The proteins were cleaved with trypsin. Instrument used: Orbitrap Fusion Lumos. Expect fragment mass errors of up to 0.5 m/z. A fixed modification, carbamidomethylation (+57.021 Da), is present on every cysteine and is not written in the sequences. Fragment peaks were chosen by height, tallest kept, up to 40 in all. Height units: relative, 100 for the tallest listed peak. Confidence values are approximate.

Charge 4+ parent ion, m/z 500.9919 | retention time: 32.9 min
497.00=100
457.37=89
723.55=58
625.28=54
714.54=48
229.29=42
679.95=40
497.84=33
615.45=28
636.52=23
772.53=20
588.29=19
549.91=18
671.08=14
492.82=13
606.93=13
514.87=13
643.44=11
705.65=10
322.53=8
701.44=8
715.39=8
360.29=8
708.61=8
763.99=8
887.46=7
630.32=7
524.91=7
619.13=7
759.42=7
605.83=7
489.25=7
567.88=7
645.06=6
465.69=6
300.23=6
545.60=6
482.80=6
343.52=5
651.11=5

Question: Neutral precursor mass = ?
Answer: Computed: 1999.938 Da. Method: (m/z − 1.00728) × 4.

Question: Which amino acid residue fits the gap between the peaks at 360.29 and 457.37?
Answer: With a residue mass of 97.05, proline (P) matches the gap of 97.08.

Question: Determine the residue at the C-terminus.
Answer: Arginine, symbol R.

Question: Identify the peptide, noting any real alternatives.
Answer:
1) KGDENRPDGEMESVPKGR 0.99

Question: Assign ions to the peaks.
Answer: 457.37 y4, 723.55 b13++, 625.28 y17+++, 714.54 b13-H2O++, 229.29 y4++, 679.95 b12++, 615.45 b11++, 772.53 y7, 549.91 b10++, 671.08 b12-H2O++, 643.44 y6, 360.29 y3, 763.99 b14-H2O++, 545.60 y10++

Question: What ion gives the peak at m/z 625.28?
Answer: The peak at m/z 625.28 is y17+++: the last 17 residues (GDENRPDGEMESVPKGR), charge 3+.

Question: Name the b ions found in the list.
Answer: b10, b11, b12 and b13.

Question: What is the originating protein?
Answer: Eukaryotic translation initiation factor 4B (EIF4B, A0A6J0SHE3), residues 536 to 553.

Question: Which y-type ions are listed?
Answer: y3, y4, y6, y7, y10 and y17.